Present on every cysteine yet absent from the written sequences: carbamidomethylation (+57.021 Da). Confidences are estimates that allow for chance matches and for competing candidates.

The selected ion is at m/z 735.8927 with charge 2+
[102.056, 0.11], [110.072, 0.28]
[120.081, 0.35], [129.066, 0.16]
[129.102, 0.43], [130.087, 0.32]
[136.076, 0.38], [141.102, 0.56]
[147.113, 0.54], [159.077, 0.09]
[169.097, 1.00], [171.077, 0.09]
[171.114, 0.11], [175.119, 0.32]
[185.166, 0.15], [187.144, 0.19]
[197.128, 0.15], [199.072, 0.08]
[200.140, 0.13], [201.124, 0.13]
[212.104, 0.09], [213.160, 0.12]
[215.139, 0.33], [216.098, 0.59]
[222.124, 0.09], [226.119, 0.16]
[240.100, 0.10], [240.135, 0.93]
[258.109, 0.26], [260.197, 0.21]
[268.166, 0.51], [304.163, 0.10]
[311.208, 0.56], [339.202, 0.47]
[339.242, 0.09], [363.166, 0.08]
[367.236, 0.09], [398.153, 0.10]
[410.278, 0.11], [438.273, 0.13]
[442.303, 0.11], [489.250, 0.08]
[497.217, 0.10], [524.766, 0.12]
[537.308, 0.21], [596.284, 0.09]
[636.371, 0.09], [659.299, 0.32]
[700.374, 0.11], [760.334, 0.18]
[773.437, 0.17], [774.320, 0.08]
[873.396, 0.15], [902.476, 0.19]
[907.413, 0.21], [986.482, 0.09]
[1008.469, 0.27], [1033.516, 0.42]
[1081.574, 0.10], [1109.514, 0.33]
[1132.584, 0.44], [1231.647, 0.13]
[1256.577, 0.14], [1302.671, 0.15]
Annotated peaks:
y1 +K	147.113
y2 +I	260.197
y4 +NY	537.308
y5 +V	636.371
y6 +H	773.437
y7 +E	902.476
y8 +M	1033.516
y9 +V	1132.584
y10 +V	1231.647
y12++ +PA	700.374
b2 +AP	169.097
b3 +A	240.135
b4 +V	339.202
b5 +V	438.273
b10++	524.766
y1-H2O	129.102
y1-NH3	130.087
b3-H2O	222.124
a2	141.102
a4	311.208
a5	410.278
internal AV	171.114
internal PAV	268.166
internal PAVV	367.236
internal MEH	398.153
internal VMEH	497.217
imm E	102.056
imm H	110.072
imm Y	136.076
Peptide call: APAVVMEHVNYIK (prob. 99%)
Modifications: none | Molecular formula: C67H107N17O18S | Precursor error: +0.5 ppm | Matched intensity: 60% | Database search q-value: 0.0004 | Protein match: Nucleolar protein 16 (CELE_F49E2.5, A0A4V0IKJ7) | Organism: Caenorhabditis elegans | Precursor neutral mass: 1469.771 Da | Residues whose order the peaks leave open: none

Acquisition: Organisms in this study: Caenorhabditis elegans and Homo sapiens. Digested with trypsin. Precursors were fragmented using HCD; instrument: Q Exactive HF.